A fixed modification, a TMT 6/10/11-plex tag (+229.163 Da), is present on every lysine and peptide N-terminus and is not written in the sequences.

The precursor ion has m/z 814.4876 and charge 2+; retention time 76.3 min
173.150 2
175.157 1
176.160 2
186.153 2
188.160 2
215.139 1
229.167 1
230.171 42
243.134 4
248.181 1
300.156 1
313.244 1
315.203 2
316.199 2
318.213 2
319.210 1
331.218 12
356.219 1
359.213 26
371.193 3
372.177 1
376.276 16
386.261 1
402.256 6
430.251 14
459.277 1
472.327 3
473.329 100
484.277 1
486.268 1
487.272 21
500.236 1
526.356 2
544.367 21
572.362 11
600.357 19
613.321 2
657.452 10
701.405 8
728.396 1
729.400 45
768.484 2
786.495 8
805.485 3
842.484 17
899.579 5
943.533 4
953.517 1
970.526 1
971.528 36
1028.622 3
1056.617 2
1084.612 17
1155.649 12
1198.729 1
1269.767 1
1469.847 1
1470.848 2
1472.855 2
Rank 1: EAGLEIELAPK
Certainty: high, 99%
Also possible: none found
PTMs: only the fixed ones | Monoisotopic mass: 1626.9598 Da | Matched intensity: 93% | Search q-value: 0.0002 | Neutral mass: 1626.961 Da | Stretches of unproven order: none
Peak identities: 473.329 -> y2, 729.400 -> b5, 230.171 -> intact tag, 971.528 -> b7, 359.213 -> b1, 487.272 -> b3, 544.367 -> y3, 600.357 -> b4, 1084.612 -> b8, 842.484 -> b6, 376.276 -> y1, 430.251 -> b2, 331.218 -> a1, 1155.649 -> b9, 572.362 -> a4, 657.452 -> y4, 786.495 -> y5, 701.405 -> a5, 402.256 -> a2, 899.579 -> y6, 943.533 -> a7, 243.134 -> int(LE), 805.485 -> p-18^2, 371.193 -> int(AGLE), 1028.622 -> y7, 1056.617 -> a8, 768.484 -> y5-18, 526.356 -> y3-18, 1269.767 -> y10, 300.156 -> int(GLE), 953.517 -> b7-18, 372.177 -> int(EIE), 459.277 -> a3, 215.139 -> int(LE-28), 1198.729 -> y9, 356.219 -> int(LEI)

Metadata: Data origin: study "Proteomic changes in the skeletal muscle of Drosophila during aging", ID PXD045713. The sample was taken from Drosophila melanogaster. Conditions of this sample: run type: fraction series; strain: w1118; material: thorax (skeletal muscle), male; mixed conditions: age 1 week and 8 weeks; fraction: 11. Peptides were generated by digestion with trypsin. MS instrument: Orbitrap Fusion | fragmentation: HCD.